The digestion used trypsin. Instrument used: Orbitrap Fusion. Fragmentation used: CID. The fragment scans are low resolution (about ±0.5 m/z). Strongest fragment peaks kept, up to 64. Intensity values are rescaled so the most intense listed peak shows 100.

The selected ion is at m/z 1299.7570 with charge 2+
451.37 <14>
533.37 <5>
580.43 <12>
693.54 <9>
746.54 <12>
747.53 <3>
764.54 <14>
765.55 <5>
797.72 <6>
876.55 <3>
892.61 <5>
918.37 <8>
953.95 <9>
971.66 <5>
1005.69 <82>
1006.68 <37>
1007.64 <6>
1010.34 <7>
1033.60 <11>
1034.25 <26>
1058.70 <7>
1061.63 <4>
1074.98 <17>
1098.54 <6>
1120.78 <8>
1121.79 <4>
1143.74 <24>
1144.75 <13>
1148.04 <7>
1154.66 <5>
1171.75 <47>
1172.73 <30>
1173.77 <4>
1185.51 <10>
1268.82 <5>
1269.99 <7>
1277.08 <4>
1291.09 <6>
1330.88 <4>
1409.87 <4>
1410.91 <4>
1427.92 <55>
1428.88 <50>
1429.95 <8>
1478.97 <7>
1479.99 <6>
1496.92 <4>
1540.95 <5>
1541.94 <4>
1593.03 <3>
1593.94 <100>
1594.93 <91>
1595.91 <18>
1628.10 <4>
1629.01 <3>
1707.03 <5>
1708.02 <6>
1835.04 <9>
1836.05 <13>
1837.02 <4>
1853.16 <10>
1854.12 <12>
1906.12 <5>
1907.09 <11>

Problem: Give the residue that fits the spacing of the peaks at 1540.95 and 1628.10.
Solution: gap=87.15; residue=serine (S); residue mass=87.03

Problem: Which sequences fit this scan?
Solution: (tmtpro)-VEGRPGASLPPLDLQALEK(tmtpro), high

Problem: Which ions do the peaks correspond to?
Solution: 1593.94 [b13], 1594.93 [b13 13C], 1005.69 [y6], 1427.92 [y10], 1428.88 [y10 13C], 1171.75 [b9], 1006.68 [y6 13C], 1172.73 [b9 13C], 1143.74 [a9], 1074.98 [b18^2+], 764.54 [y4], 451.37 [y1], 1836.05 [y15-NH3], 746.54 [b4], 1854.12 [y15 13C], 580.43 [y2], 1033.60 [y17^2+], 1853.16 [y15], 953.95 [b16^2+], 693.54 [y3], 1835.04 [b15], 1120.78 [y7], 1058.70 [b8], 1478.97 [b12], 1708.02 [b14 13C], 1479.99 [b12 13C], 1906.12 [b16], 533.37 [b2], 892.61 [y5], 765.55 [y4 13C], 1540.95 [y11], 1707.03 [b14], 1268.82 [b10], 971.66 [b7], 1154.66 [b9-NH3], 1541.94 [y11 13C], 1330.88 [y9], 1121.79 [y7 13C], 1409.87 [y10-H2O], 1837.02 [y15-NH3 13C], 1628.10 [y12], 1629.01 [y12 13C]

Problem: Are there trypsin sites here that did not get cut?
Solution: Zero.